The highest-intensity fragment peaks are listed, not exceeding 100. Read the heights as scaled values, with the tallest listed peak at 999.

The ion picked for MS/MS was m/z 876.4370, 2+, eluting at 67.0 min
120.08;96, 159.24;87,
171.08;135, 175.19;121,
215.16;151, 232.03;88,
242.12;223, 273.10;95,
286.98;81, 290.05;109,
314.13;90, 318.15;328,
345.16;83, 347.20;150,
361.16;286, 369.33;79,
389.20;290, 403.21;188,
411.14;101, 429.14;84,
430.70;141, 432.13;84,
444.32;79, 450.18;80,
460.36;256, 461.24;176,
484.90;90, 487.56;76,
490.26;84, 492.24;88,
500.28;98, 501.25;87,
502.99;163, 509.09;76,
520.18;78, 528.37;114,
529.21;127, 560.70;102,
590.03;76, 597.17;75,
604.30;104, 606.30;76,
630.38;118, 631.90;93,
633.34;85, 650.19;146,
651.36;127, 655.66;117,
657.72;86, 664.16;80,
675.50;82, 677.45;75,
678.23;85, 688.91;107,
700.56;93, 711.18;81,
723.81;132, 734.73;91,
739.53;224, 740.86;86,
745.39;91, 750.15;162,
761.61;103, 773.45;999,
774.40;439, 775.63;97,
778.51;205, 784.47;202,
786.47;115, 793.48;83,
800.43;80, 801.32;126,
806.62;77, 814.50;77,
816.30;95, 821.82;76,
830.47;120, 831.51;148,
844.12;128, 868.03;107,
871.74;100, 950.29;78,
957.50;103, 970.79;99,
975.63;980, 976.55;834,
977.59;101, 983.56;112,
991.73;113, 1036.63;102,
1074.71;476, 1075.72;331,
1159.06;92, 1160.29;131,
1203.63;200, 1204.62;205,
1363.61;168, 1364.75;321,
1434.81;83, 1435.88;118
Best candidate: FGLAC(+57.02)EVTTPTDIATR [very strong, 99%]
Modified residues: carbamidomethylation on C5
Monoisotopic mass: 1750.8560 Da
Error: +2.0 ppm
Matched intensity: 34%
Cleavages seen: 9 of 15
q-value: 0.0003
Protein's organism: Methylorubrum extorquens
Residues the ladder does not order: F1-L3, P10-D12, A14-T15
Assignments: 175.19 [y1+]; 318.15 [b3+]; 347.20 [y3+]; 361.16 [a4+]; 389.20 [b4+]; 460.36 [y4+]; 678.23 [b6+]; 773.45 [y7+]; 774.40 [y7+ 13C]; 957.50 [y9-H2O+]; 975.63 [y9+]; 1074.71 [y10+]; 1075.72 [y10+ 13C]; 1203.63 [y11+]; 1363.61 [y12+]; 1434.81 [y13+]

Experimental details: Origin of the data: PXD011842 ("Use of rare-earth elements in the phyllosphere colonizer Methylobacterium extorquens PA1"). Sample origin: Methylorubrum extorquens PA1. The peptides come from proteins digested with trypsin. Spectra were recorded on Orbitrap Fusion using HCD fragmentation. Fragments were measured at unit resolution, so match them within 0.5 m/z.